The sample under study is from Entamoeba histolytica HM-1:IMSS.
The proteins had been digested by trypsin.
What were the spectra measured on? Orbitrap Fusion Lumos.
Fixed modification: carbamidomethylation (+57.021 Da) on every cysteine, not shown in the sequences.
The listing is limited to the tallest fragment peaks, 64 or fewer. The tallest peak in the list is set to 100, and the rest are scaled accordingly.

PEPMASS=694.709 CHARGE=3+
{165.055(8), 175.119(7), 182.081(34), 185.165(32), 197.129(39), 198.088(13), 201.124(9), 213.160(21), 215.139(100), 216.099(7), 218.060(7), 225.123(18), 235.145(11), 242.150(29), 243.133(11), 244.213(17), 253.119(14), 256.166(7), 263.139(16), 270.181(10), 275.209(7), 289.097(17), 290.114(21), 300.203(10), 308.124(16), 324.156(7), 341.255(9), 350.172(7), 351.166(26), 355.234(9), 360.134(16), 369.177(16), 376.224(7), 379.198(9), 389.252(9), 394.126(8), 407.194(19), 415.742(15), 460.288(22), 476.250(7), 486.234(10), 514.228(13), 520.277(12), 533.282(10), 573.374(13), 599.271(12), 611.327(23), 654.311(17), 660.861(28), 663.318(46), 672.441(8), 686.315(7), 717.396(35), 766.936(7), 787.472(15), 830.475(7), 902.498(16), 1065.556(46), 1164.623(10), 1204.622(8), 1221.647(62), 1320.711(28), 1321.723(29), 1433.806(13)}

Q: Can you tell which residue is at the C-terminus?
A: Residue: lysine (K).

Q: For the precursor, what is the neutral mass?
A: The value is 2081.105 Da, the product of (m/z − 1.00728) and 3.

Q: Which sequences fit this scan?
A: EIGSYVIVGVYDDVIANKK
Certainty: very strong

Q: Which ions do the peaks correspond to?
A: 215.14 [a2], 1221.65 [y11], 1065.56 [y9], 717.40 [y13^2], 185.17 [int. VI-CO], 1321.72 [y12 isotope], 660.86 [y12^2], 1320.71 [y12], 611.33 [y11^2], 460.29 [y4], 213.16 [int. VI], 290.11 [int. GSY-H2O], 407.19 [int. GSYV], 225.12 [b2-H2O], 308.12 [int. GSY], 263.14 [int. YV], 369.18 [b4-H2O], 902.50 [y8], 787.47 [y7], 1433.81 [y13], 573.37 [y5], 243.13 [b2], 235.15 [int. YV-CO], 533.28 [y9^2], 270.18 [int. IVG], 1164.62 [y10], 389.25 [y3], 394.13 [int. YDD], 1204.62 [y11-NH3], 672.44 [y6], 766.94 [y14^2], 256.17 [int. VGV], 376.22 [int. YVI], 275.21 [y2], 350.17 [int. SYV]

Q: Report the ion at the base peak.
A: The peak at m/z 215.139 is the ion a2, which here means the first 2 residues (EI), charge 1+, minus CO.

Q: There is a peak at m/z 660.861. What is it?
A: The peak at m/z 660.861 is y12^2: the last 12 residues (VGVYDDVIANKK), charge 2+.